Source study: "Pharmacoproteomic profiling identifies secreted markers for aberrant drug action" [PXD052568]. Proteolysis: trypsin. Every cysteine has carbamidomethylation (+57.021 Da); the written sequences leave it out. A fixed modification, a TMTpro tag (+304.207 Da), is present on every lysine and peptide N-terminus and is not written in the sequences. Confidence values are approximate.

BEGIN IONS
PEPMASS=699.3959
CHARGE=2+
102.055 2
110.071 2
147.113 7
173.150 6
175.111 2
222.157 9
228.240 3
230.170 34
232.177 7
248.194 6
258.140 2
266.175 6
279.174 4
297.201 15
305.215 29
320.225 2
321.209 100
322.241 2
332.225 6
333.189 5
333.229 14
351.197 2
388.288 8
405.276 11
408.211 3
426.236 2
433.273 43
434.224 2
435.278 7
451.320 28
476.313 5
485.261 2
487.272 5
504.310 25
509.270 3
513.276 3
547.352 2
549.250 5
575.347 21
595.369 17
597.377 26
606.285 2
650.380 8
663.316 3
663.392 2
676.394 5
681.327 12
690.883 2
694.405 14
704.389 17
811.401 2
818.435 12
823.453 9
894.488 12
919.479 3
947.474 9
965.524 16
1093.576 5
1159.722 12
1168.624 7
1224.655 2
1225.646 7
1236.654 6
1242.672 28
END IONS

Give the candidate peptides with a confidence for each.
QAAENEK
Confidence: 0.99

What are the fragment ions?
451.320  y1
694.405  y3
823.453  y4
894.488  y5
965.524  y6
433.273  b1
504.310  b2
575.347  b3
704.389  b4
818.435  b5
947.474  b6
676.394  y3-H2O
405.276  a1
476.313  a2
547.352  a3
919.479  a6
690.883  precursor-NH3^2+
102.055  immonium E
305.215  whole tag

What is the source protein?
Zinc transporter ZIP10 (SLC39A10, Q9ULF5), residues 54 to 60 (not unique: other genes encoding it, 1).